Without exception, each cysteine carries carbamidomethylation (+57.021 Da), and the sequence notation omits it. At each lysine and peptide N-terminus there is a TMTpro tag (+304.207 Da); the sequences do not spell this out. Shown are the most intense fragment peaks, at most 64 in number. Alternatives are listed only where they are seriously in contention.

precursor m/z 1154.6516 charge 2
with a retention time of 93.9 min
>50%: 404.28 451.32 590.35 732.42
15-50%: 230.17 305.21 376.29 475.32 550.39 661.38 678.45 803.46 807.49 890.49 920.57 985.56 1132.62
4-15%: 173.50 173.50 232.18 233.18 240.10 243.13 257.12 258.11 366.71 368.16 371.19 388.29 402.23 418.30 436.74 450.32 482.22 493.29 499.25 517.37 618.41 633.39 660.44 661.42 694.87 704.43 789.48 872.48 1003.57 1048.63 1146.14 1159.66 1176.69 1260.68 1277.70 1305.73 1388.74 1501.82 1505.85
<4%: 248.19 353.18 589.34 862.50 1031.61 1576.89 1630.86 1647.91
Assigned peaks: 451.32 y1 | 550.39 y2 | 678.45 y3 | 807.49 y4 | 920.57 y5 | 1048.63 y6 | 1176.69 y7 | 1305.73 y8 | 1505.85 y10 | 1576.89 y11 | 1647.91 y12 | 404.28 b1 | 475.32 b2 | 590.35 b3 | 661.38 b4 | 732.42 b5 | 803.46 b6 | 890.49 b7 | 1003.57 b8 | 1132.62 b9 | 1260.68 b10 | 1388.74 b11 | 1501.82 b12 | 1630.86 b13 | 660.44 y3-H2O | 661.42 y3-NH3 | 789.48 y4-H2O | 1031.61 y6-NH3 | 1159.66 y7-NH3 | 872.48 b7-H2O | 985.56 b8-H2O | 376.29 a1 | 633.39 a4 | 704.43 a5 | 862.50 a7 | 1146.14 prec-NH3++ | 240.10 int(EQ-H2O) | 243.13 int(LE) | 257.12 int(QQ) | 258.11 int(EQ) | 353.18 int(LEQ-H2O) | 371.19 int(LEQ) | 499.25 int(LEQQ) | 305.21 cleaved tag
Peptide call: VADAAASLEQQLEQVK (0.99)
Monoisotopic mass: 2307.2931 Da; Explained intensity: 85%; Cleavages seen: 15 of 15; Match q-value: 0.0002; From protein: Golgin A3 (Golga3, D3ZLD5); Position in protein: 683-698

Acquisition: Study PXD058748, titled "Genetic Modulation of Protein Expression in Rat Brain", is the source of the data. This sample is of Rattus norvegicus origin. Sample conditions: material: whole brain. Peptides were generated by digestion with trypsin. Spectra from Orbitrap Fusion, fragmentation method HCD.